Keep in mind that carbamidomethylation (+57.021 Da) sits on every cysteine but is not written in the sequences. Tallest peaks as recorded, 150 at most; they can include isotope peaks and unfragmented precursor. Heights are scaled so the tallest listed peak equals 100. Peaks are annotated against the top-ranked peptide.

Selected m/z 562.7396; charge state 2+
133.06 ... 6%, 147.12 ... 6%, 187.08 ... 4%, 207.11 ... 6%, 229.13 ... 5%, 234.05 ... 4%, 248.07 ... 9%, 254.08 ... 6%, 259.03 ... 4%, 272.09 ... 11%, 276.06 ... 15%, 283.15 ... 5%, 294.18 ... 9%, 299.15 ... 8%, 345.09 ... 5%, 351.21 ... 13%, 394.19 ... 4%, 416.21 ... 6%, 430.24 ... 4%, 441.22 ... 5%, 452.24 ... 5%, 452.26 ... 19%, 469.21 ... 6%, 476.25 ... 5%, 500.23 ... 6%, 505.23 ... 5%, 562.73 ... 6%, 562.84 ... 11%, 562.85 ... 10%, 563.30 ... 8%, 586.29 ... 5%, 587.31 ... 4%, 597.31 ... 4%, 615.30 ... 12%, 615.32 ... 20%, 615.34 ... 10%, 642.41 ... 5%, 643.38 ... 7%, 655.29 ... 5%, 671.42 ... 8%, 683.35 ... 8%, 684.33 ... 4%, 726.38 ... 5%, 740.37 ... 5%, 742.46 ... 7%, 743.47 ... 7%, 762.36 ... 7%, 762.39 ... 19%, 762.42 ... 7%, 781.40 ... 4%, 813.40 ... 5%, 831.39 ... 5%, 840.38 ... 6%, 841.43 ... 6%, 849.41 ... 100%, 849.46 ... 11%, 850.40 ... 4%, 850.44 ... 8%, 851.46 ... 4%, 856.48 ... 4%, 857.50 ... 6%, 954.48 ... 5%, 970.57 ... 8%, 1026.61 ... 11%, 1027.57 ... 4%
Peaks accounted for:
294.18	y2
351.21	y3
452.26	y4
615.32	y5
762.39	y6
849.41	y7
505.23	y8 2+
276.06	b2
597.31	y5-H2O
831.39	y7-H2O
416.21	y7-H2O 2+
345.09	b3-H2O
248.07	a2
Proposed peptide: DCSFYTGFK (confidence 0.99)
Theoretical neutral mass: 1123.4644 Da
Error: +0.2 ppm
Bonds covered: 7 of 8
Source protein: Zinc finger protein 462 (ZNF462, Q96JM2)
Organism: Homo sapiens

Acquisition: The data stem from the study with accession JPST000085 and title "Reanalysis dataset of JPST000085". Biological source: Homo sapiens. Deep single-shot proteome profiling of a human induced pluripotent stem cell line using a two-meter monolithic silica C18 capillary column without prefractionation. There are no experimental groups; runs appear to be repeated analyses of three samples. iPSC (585A1) protein digest analysed without prefractionation on a 2-m monolithic silica C18 capillary column, TripleTOF 5600; searched with ProteinPilot, X!Tandem and Comet against UniProt/Swiss-Prot human, 1% FDR. Experimental condition: strain: 585A1 induced pluripotent stem cell line; material: cells. The protease used was trypsin. The measurements were made on TripleTOF 5600.